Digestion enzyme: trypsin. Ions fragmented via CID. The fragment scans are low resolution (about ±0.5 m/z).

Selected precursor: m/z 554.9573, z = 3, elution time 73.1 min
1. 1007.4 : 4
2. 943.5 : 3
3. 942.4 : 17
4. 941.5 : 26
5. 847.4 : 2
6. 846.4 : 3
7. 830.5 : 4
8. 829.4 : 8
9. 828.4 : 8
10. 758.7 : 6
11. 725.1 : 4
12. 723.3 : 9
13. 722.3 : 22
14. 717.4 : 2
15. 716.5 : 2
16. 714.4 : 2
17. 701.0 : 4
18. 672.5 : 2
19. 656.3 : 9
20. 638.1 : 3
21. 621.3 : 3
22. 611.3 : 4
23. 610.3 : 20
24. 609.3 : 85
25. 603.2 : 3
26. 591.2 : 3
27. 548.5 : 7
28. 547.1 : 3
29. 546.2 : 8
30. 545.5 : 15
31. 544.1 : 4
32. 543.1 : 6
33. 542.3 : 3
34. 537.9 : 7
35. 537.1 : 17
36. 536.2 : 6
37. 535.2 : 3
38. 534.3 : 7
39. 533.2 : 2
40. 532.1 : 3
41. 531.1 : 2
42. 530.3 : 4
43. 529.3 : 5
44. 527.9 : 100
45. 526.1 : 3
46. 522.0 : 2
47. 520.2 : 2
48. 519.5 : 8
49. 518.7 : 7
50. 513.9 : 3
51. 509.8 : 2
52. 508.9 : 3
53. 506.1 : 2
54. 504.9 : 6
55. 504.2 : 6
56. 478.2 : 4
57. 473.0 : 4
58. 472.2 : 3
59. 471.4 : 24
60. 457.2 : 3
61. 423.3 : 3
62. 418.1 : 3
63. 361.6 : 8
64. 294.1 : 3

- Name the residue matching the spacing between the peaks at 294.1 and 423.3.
  gap=129.2; residue=glutamate (E); residue mass=129.0

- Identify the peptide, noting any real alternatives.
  {"ISQEVVGDLLGEEFK": 0.99}

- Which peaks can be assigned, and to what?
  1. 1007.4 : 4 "y9"
2. 943.5 : 3 "?"
3. 942.4 : 17 "b9 iso1"
4. 941.5 : 26 "b9"
5. 847.4 : 2 "?"
6. 846.4 : 3 "?"
7. 830.5 : 4 "?"
8. 829.4 : 8 "?"
9. 828.4 : 8 "b8"
10. 758.7 : 6 "?"
11. 725.1 : 4 "?"
12. 723.3 : 9 "y6 iso1"
13. 722.3 : 22 "y6"
14. 717.4 : 2 "?"
15. 716.5 : 2 "?"
16. 714.4 : 2 "?"
17. 701.0 : 4 "?"
18. 672.5 : 2 "?"
19. 656.3 : 9 "b6"
20. 638.1 : 3 "?"
21. 621.3 : 3 "?"
22. 611.3 : 4 "?"
23. 610.3 : 20 "y5 iso1"
24. 609.3 : 85 "y5"
25. 603.2 : 3 "?"
26. 591.2 : 3 "y5-H2O"
27. 548.5 : 7 "?"
28. 547.1 : 3 "?"
29. 546.2 : 8 "?"
30. 545.5 : 15 "?"
31. 544.1 : 4 "?"
32. 543.1 : 6 "?"
33. 542.3 : 3 "?"
34. 537.9 : 7 "?"
35. 537.1 : 17 "?"
36. 536.2 : 6 "?"
37. 535.2 : 3 "?"
38. 534.3 : 7 "y4-H2O"
39. 533.2 : 2 "?"
40. 532.1 : 3 "?"
41. 531.1 : 2 "?"
42. 530.3 : 4 "?"
43. 529.3 : 5 "?"
44. 527.9 : 100 "b10++"
45. 526.1 : 3 "?"
46. 522.0 : 2 "?"
47. 520.2 : 2 "?"
48. 519.5 : 8 "?"
49. 518.7 : 7 "?"
50. 513.9 : 3 "?"
51. 509.8 : 2 "?"
52. 508.9 : 3 "?"
53. 506.1 : 2 "?"
54. 504.9 : 6 "?"
55. 504.2 : 6 "y9++"
56. 478.2 : 4 "?"
57. 473.0 : 4 "?"
58. 472.2 : 3 "?"
59. 471.4 : 24 "b9++"
60. 457.2 : 3 "?"
61. 423.3 : 3 "y3"
62. 418.1 : 3 "?"
63. 361.6 : 8 "?"
64. 294.1 : 3 "y2"

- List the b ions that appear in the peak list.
  b6, b8, b9 and b10.

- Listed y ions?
  y2, y3, y5, y6 and y9.